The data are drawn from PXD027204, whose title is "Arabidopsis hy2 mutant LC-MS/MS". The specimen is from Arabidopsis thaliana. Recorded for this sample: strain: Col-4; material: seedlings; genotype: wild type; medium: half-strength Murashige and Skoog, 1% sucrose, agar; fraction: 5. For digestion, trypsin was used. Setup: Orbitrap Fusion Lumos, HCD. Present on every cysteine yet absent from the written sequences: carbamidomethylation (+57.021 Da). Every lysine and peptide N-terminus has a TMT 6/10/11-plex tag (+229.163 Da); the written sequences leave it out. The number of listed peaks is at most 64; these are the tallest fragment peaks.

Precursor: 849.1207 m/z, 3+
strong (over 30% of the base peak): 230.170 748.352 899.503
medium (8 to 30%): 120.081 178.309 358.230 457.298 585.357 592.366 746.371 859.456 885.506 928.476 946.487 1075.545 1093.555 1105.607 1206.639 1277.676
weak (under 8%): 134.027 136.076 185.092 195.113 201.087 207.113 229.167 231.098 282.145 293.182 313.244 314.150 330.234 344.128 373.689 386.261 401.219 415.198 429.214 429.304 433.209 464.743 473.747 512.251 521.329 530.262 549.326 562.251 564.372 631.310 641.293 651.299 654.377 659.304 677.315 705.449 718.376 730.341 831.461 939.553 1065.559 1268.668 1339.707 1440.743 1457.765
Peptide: QVQ(deam)CISFIAYKPPSFTEA
Confidence in the match: very likely, 95%
Chemical formula: C112[13C]8H183N23[15N]2O33S
Theoretical neutral mass: 2544.3340 Da
Mass error: +2.5 ppm
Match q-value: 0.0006
Neutral mass: 2544.340 Da
Fragment ions:
ion	m/z
Imm-F	120.081
Imm-Y	136.076
internal PS	185.092
internal PP	195.113
y2-H2O	201.087
whole tag	230.170
internal TE	231.098
internal PPS	282.145
a1	330.234
b1	358.230
internal PPSF	429.214
a2	429.304
internal PSFT	433.209
b2	457.298
internal YK	521.329
internal PPSFT	530.262
internal PSFTE	562.251
internal AYK	592.366
y6	651.299
internal PPSFTE	659.304
internal IAYK	705.449
a4	718.376
y7-H2O	730.341
b4	746.371
y7	748.352
a5	831.461
b5	859.456
b11++	899.503
b6-H2O	928.476
b6	946.487
a7	1065.559
b7-H2O	1075.545
b7	1093.555
y8	1105.607
b8	1206.639
y9	1268.668
b9	1277.676
y10	1339.707
b10	1440.743